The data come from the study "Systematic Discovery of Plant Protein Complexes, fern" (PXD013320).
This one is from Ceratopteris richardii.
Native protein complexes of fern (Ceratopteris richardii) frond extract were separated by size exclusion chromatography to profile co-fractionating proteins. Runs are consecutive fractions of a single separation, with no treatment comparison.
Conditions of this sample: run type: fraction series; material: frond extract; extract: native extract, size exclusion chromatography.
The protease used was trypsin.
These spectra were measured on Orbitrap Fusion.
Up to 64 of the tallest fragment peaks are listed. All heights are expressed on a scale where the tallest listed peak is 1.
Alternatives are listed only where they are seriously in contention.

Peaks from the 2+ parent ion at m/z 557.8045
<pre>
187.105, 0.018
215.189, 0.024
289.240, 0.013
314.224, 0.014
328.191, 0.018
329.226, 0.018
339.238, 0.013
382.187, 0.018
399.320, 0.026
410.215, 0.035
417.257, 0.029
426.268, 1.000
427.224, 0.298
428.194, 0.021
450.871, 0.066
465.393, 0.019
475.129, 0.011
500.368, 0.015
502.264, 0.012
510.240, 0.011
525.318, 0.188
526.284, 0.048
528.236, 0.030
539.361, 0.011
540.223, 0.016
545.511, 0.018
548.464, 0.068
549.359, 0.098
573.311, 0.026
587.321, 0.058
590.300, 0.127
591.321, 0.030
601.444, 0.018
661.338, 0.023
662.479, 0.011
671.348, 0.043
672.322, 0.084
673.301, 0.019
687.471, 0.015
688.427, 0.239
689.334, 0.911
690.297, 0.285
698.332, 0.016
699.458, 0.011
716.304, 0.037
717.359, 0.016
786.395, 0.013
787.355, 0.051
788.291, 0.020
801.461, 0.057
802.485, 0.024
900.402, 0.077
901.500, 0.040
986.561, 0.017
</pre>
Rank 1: GGAQLYVPPGR
Reliability: very likely
PTMs: none; Bond coverage: 4 of 10; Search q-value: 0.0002; Taxon: Ceratopteris richardii; Precursor neutral mass: 1113.594 Da; Order not shown by the fragments: G1-Q4, V7-P8, P9-R11
Labelled peaks: y(5) at 525.32 | y(7) +LY at 801.46 | b(5) at 427.22 | b(6) +Y at 590.30 | b(8) +VP at 786.40 | b(5)-NH3 at 410.22 | b(7)-H2O at 671.35 | b(7)-NH3 at 672.32